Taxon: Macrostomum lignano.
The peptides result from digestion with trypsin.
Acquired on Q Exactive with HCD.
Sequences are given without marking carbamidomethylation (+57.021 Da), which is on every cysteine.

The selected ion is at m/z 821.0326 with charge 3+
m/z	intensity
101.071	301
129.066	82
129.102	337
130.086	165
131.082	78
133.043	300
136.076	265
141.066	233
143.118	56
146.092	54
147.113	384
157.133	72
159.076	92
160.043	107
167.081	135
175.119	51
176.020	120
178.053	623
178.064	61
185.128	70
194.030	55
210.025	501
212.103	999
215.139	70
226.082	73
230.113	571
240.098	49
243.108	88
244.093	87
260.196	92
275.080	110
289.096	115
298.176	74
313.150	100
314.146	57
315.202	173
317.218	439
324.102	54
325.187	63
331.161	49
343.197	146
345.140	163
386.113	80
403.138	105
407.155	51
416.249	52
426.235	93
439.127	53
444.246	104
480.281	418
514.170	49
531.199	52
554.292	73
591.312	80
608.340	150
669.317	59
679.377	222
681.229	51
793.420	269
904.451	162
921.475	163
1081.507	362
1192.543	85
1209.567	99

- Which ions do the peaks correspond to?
  147.113 -> y(1) +K, 260.196 -> y(2) +L, 317.218 -> y(3) +G, 480.281 -> y(4) +Y, 608.340 -> y(5) +Q, 679.377 -> y(6) +A, 793.420 -> y(7) +N, 921.475 -> y(8) +Q, 1081.507 -> y(9) +C, 1209.567 -> y(10) +Q, 669.317 -> y(11)++ +Q, 159.076 -> b(2) +GT, 230.113 -> b(3) +A, 343.197 -> b(4) +L, 444.246 -> b(5) +T, 129.102 -> y(1)-H2O, 130.086 -> y(1)-NH3, 591.312 -> y(5)-NH3, 904.451 -> y(8)-NH3, 1192.543 -> y(10)-NH3, 141.066 -> b(2)-H2O, 212.103 -> b(3)-H2O, 325.187 -> b(4)-H2O, 426.235 -> b(5)-H2O, 554.292 -> b(6)-H2O, 131.082 -> a(2), 315.202 -> a(4), 416.249 -> a(5), 157.133 -> internal AL-CO, 185.128 -> internal AL, 215.139 -> internal LT, 243.108 -> internal NQ, 244.093 -> internal QD, 275.080 -> internal CN, 289.096 -> internal QC, 314.146 -> internal QNA, 324.102 -> internal YC, 345.140 -> internal TQD, 403.138 -> internal CNQ, 407.155 -> internal QDY, 439.127 -> internal DYC, 531.199 -> internal CNQQ, 101.071 -> immonium Q, 133.043 -> immonium C(cam), 136.076 -> immonium Y

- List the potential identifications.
  GTALTQDYCNQQCQNAQYGLK
Confidence: confident
Next best: none in contention

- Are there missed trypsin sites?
  Zero missed sites.

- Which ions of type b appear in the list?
  b2, b3, b4 and b5.